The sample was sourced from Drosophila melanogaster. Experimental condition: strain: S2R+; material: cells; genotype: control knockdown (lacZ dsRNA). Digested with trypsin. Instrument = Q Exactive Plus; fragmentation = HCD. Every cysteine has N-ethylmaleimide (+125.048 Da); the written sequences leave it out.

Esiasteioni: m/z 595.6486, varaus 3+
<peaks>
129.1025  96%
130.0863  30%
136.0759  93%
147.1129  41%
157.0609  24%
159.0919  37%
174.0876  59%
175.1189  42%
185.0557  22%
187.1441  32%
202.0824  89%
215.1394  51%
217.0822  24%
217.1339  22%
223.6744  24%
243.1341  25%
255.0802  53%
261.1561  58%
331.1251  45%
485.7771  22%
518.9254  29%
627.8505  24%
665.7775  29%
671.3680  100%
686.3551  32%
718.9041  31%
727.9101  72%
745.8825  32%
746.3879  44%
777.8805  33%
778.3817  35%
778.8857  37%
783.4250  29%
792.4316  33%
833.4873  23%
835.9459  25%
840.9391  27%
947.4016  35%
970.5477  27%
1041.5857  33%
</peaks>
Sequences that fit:
* NSELSNVAHLQAFINK (confident, 99%)
Error: +1.3 ppm | Cleavages seen: 10 of 15 | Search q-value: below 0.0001 | Source protein: Dual E2 ubiquitin-conjugating enzyme/E3 ubiquitin-protein ligase BIRC6 (Bruce, A0A0B4KG50) | Observed mass: 1783.924 Da
Assignments:
129.1025 → y1-H2O
130.0863 → y1-NH3
147.1129 → y1
174.0876 → a2
185.0557 → b2-NH3
202.0824 → b2
215.1394 → internal EL-CO
217.0822 → internal SE
243.1341 → internal EL
261.1561 → y2
331.1251 → b3
485.7771 → y8++
627.8505 → y11++
671.3680 → y12++
718.9041 → y13-H2O++
727.9101 → y13++
783.4250 → y14-H2O++
792.4316 → y14++
833.4873 → y7
835.9459 → y15++
970.5477 → y8
1041.5857 → y9